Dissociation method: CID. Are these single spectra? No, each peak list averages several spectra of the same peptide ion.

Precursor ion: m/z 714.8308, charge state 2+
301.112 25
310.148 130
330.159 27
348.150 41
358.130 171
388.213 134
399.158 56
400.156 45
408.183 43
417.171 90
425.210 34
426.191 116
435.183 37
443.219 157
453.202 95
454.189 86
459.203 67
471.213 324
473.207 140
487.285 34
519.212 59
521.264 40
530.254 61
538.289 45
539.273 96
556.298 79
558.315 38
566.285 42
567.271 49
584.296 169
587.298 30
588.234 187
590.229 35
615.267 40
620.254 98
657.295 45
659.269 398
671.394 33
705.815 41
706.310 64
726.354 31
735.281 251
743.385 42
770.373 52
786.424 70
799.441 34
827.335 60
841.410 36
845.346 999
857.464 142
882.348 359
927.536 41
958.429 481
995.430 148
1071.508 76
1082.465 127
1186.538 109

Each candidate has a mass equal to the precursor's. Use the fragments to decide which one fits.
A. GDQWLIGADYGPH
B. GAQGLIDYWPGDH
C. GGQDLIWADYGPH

C. Looking at matched b and y ions, we get 7 for A, 0 for B and 13 for C.

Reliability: 0.99
Fragment assignments: y7 845.346, y8 958.429, y6 659.269, b5 471.213, y5 588.234, b4 358.130, b6 584.296, a5 443.219, y4 473.207, y3 310.148, y10 1186.538, b5-H2O 453.202, b5-NH3 454.189, a6 556.298, y9 1071.508, p-NH3++ 706.310, y7-H2O 827.335, b7 770.373, b6-NH3 567.271, b6-H2O 566.285, p-H2O++ 705.815, b8 841.410, internal-GQD 301.112